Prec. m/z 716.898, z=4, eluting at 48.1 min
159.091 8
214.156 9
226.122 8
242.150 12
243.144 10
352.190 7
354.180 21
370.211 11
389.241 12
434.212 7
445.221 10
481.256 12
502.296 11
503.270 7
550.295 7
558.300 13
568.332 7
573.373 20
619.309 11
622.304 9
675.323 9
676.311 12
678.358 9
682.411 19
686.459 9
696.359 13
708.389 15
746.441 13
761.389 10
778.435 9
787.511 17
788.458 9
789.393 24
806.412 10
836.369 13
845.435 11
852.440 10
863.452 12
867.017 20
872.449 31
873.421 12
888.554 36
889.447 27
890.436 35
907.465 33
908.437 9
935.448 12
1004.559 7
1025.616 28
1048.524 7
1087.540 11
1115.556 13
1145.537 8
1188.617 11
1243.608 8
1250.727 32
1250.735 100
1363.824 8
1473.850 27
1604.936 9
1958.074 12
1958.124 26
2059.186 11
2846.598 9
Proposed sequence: QLEQHGLTPQQIQIPQHTTLAIITR
How sure: 0.99
Modifications: none
Share of listed intensity explained: 54%
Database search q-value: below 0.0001
Precursor neutral mass: 2863.563 Da
Order not shown by the fragments: Q1-L2, E3-L7, P9-Q10, P15-Q16, A21-R25
Interpreted peaks: y5 = 573.373, y6 = 686.459, y7 = 787.511, y8 = 888.554, y9 = 1025.616, y11 = 1250.727, y12 = 1363.824, y12++ = 682.411, y13++ = 746.441, y14 = 1604.936, y15++ = 867.017, y17 = 1958.124, y18 = 2059.186, b2 = 242.150, b7 = 806.412, b8 = 907.465, y10-H2O++ = 568.332, y13-H2O = 1473.850, b6-H2O = 675.323, b6-NH3 = 676.311, b7-NH3 = 789.393, b8-H2O = 889.447, b8-NH3 = 890.436, b10-NH3 = 1115.556, b11-NH3 = 1243.608, b11-NH3++ = 622.304, b12-H2O++ = 678.358, a2 = 214.156, internal-PQ = 226.122, internal-PQQ = 354.180, internal-QQI = 370.211

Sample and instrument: Enzyme: trypsin.